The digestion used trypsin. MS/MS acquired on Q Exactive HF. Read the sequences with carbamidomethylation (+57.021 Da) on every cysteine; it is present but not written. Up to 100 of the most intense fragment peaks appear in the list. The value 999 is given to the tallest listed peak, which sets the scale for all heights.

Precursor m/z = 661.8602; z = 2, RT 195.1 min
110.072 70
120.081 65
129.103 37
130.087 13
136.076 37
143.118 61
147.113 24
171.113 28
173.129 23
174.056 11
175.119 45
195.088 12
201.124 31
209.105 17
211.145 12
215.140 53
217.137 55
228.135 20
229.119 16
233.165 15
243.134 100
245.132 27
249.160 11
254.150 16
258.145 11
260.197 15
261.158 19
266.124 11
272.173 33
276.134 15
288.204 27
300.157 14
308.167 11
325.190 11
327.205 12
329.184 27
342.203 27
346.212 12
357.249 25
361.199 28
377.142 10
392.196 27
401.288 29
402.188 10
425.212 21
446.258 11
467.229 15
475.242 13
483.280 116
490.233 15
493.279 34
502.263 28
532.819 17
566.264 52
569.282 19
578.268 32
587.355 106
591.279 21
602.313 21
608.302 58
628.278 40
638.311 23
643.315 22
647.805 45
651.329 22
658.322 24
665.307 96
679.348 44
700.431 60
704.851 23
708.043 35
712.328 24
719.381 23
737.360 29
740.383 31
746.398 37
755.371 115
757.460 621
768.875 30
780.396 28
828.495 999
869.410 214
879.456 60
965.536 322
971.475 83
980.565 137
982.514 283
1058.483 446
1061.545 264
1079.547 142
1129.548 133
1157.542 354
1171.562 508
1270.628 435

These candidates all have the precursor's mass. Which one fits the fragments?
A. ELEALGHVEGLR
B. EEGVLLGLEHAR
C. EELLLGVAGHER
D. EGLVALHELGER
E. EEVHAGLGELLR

E
Ion types: b and y; matched: 3 for A, 2 for B, 3 for C, 3 for D and 11 for E.

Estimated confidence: 0.99
Assigned peaks:
- 175.119: y1
- 288.204: y2
- 401.288: y3
- 587.355: y5
- 700.431: y6
- 757.460: y7
- 828.495: y8
- 965.536: y9
- 483.280: y9^2
- 532.819: y10^2
- 566.264: b5
- 342.203: y6-NH3^2
- 228.135: internal-GLG
- 266.124: internal-HAG
- 300.157: internal-LGE
- 110.072: immonium H